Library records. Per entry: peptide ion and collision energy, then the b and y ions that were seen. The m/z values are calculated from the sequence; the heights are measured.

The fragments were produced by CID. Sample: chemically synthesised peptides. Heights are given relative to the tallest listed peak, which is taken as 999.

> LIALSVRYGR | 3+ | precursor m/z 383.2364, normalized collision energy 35
227.175 / 100 = b2
377.253 / 20 = b7(2+)
425.748 / 20 = y7(2+)
461.267 / 999 = y8(2+)
517.809 / 110 = y9(2+)

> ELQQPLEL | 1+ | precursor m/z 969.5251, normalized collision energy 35
371.193 / 20 = b3
374.229 / 10 = y3
471.281 / 719 = y4
499.251 / 150 = b4
596.304 / 50 = b5
599.340 / 120 = y5
709.388 / 200 = b6
727.398 / 140 = y6
838.430 / 999 = b7
840.483 / 20 = y7

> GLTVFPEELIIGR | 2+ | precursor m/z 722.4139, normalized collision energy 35
232.140 / 30 = y2
272.160 / 30 = b3
345.224 / 60 = y3
371.229 / 80 = b4
458.309 / 50 = y4
463.769 / 10 = y8(2+)
518.297 / 200 = b5
537.303 / 70 = y9(2+)
571.393 / 20 = y5
586.837 / 20 = y10(2+)
637.361 / 120 = y11(2+)
700.435 / 10 = y6
829.478 / 20 = y7
873.435 / 10 = b8
926.531 / 999 = y8
986.519 / 30 = b9
1073.599 / 649 = y9
1099.603 / 50 = b10
1172.667 / 60 = y10
1212.688 / 60 = b11

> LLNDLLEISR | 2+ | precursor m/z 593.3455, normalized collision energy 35
175.119 / 20 = y1
227.175 / 180 = b2
262.151 / 170 = y2
341.218 / 50 = b3
375.235 / 230 = y3
456.245 / 190 = b4
480.261 / 70 = y8(2+)
504.278 / 599 = y4
536.803 / 90 = y9(2+)
569.329 / 230 = b5
617.362 / 689 = y5
682.413 / 220 = b6
730.446 / 230 = y6
811.456 / 110 = b7
845.473 / 220 = y7
924.540 / 120 = b8
959.516 / 999 = y8
1011.572 / 50 = b9
1072.600 / 40 = y9

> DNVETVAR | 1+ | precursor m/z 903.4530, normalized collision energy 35
329.146 / 10 = b3
446.272 / 150 = y4
559.236 / 10 = b5
674.383 / 30 = y6
788.426 / 999 = y7

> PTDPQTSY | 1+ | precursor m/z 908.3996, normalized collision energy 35
314.135 / 50 = b3
370.161 / 20 = y3
411.187 / 20 = b4
498.219 / 30 = y4
539.246 / 200 = b5
595.272 / 919 = y5
640.294 / 310 = b6
710.299 / 260 = y6
727.326 / 999 = b7
811.347 / 30 = y7

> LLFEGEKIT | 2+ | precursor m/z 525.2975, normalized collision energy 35
227.175 / 360 = b2
233.150 / 110 = y2
338.679 / 30 = y6(2+)
361.245 / 80 = y3
374.244 / 180 = b3
409.226 / 120 = b7(2+)
412.213 / 430 = y7(2+)
465.768 / 320 = b8(2+)
468.755 / 220 = y8(2+)
490.287 / 100 = y4
503.286 / 270 = b4
547.309 / 360 = y5
560.308 / 20 = b5
676.351 / 230 = y6
689.350 / 90 = b6
817.445 / 420 = b7
823.420 / 999 = y7
930.529 / 799 = b8
936.504 / 30 = y8

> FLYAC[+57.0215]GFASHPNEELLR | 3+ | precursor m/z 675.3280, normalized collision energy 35
261.160 / 60 = b2
424.223 / 30 = b3
495.260 / 20 = b4
547.783 / 20 = y9(2+)
583.302 / 30 = y10(2+)
626.284 / 20 = b11(2+)
655.291 / 20 = b5
656.836 / 20 = y11(2+)
685.347 / 60 = y12(2+)
765.362 / 210 = y13(2+)
800.880 / 300 = y14(2+)
870.468 / 20 = y7
882.412 / 999 = y15(2+)
938.954 / 30 = y16(2+)

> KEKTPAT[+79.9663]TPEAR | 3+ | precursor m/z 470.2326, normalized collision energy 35
175.119 / 70 = y1
236.629 / 170 = y4(2+)
246.156 / 999 = y2
258.145 / 30 = b2
287.153 / 60 = y5(2+)
328.192 / 180 = b6(2+)
375.199 / 40 = y3
386.240 / 40 = b3
413.179 / 80 = y7(2+)
461.705 / 140 = y8(2+)
472.251 / 60 = y4
487.287 / 30 = b4
512.229 / 50 = y9(2+)
573.299 / 539 = y5
576.276 / 120 = y10(2+)
582.271 / 519 = b10(2+)
584.340 / 20 = b5
640.798 / 290 = y11(2+)
655.377 / 50 = b6
754.313 / 10 = y6
825.350 / 20 = y7
922.403 / 40 = y8
937.439 / 20 = b8
1023.451 / 20 = y9